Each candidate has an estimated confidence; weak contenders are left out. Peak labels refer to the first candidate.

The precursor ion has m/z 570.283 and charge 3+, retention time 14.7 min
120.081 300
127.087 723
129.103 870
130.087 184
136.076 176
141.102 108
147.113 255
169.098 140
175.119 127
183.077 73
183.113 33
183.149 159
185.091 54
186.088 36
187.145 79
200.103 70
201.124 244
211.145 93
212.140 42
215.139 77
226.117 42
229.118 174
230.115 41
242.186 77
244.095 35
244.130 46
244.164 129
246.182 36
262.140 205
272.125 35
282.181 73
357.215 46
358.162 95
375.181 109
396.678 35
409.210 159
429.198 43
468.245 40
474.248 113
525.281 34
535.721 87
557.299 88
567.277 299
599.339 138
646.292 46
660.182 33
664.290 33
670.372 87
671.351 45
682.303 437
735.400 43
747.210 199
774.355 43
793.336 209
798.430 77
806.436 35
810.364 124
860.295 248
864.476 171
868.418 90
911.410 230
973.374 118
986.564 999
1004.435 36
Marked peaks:
m/z 147.11: y1
m/z 246.18: y2
m/z 735.40: y6
m/z 806.44: y7
m/z 468.25: y8²⁺
m/z 375.18: b3
m/z 474.25: b4
m/z 646.29: b6
m/z 774.36: b7
m/z 129.10: y1-H2O
m/z 130.09: y1-NH3
m/z 229.12: b4-NH3²⁺
m/z 120.08: Imm-F
Proposed sequence: RAM[Oxidation]VN[Deamidated]GQEANEFVVK (0.85); something unlisted (0.15)
Mods: oxidation on M3 and deamidation on N5
Theoretical neutral mass: 1707.8250 Da
Cleavages seen: 8 of 14

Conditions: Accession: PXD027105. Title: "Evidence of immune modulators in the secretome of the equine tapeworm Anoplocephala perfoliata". Experimental condition: organism: Anoplocephala perfoliata; material: excretory-secretory products (culture supernatant of adult worms); medium: supplemented DMEM; time: 5 h in vitro maintenance. Proteolysis was carried out with trypsin. The data come from Q Exactive HF.